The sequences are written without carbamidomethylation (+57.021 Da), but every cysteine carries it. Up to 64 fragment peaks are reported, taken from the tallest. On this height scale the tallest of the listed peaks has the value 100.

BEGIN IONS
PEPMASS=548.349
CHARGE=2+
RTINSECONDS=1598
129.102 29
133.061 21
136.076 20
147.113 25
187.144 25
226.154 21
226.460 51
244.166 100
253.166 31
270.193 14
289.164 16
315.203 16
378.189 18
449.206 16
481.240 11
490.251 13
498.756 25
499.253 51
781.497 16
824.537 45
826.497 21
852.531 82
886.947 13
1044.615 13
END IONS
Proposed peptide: LRPLTLSAPK
Confidence: 85%
Competing matches: nothing close
Modified residues: none
Elemental formula: C50H90N14O13
Cleavages seen: 4 of 9
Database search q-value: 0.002
Observed mass: 1094.683 Da
Order taken from the database: L1-R2, P3-S7
Marked peaks: 147.113 is y(1) +K, 244.166 is y(2) +P, 315.203 is y(3) +A, 826.497 is y(8), 270.193 is b(2) +LR, 781.497 is b(7), 852.531 is b(8) +A, 129.102 is y(1)-H2O, 226.154 is y(2)-H2O, 253.166 is b(2)-NH3, 824.537 is a(8)

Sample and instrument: Sample details: organism: Mycobacterium smegmatis; material: cell lysate immunoprecipitate; treatment: anti-FLAG pull-down; time: 12 h growth. Proteins were subjected to digestion with trypsin. Instrument: orbitrap; fragmentation: HCD.